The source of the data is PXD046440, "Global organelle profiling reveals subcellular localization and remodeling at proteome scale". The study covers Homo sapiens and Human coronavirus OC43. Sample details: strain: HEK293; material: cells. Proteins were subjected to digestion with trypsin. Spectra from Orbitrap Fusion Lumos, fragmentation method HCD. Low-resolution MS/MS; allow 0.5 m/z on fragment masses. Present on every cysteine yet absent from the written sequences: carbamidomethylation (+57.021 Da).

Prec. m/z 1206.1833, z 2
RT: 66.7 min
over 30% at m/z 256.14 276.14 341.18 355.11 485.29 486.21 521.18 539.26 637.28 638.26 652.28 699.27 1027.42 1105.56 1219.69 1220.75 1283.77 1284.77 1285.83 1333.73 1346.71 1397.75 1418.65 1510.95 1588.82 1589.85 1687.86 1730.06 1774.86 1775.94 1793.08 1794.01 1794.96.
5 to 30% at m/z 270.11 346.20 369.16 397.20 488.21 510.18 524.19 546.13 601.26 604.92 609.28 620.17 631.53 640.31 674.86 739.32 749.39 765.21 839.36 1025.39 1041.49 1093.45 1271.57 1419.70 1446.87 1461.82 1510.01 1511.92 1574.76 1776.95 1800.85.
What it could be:
* YSLPASPSVILPIQVM(+15.99)LTPLQK (60%)
Observed mass: 2410.352 Da
Fragment assignments: 346.20: b3-18, 485.29: y4, 601.26: b6-18, 699.27: y6 or y12^2, 1283.77: y11, 1510.01: y13, 1793.08: y16